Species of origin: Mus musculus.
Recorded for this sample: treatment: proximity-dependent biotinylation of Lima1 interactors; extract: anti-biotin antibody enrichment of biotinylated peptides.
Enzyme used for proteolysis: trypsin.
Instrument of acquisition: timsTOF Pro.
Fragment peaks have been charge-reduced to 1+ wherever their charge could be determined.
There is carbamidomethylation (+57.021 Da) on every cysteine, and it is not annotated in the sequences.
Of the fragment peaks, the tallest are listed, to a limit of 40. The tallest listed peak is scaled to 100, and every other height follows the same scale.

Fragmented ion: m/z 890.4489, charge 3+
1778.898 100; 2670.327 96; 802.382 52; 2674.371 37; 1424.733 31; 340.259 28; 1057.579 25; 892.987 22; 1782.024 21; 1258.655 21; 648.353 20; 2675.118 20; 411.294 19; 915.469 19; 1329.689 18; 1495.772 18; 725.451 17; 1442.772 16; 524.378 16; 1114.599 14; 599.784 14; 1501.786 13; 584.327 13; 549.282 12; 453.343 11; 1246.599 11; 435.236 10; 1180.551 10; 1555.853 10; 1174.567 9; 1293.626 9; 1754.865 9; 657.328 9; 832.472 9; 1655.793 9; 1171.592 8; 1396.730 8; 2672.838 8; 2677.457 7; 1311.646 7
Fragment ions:
802.382 y6
915.469 y7 +L
1174.567 y9 +CV
648.353 b5
599.784 b10^2
1311.646 b11 +L
1424.733 b12 +I
1495.772 b13 +A
1655.793 b14 +C
1754.865 b15 +V
1180.551 b10-H2O
1293.626 b11-H2O
1396.730 a12
Match: FHIHLYNADSLIACVLPYHETR
Confidence: 0.90
Formula: C122H181N33O33S
Calculated mass: 2668.3220 Da
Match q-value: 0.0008
From protein: HEAT repeat-containing protein 1 (Heatr1, G3X9B1)
Protein's organism: Mus musculus
Neutral mass: 2668.325 Da
Residues whose order the peaks leave open: F1-L5, Y6-S10, P17-R22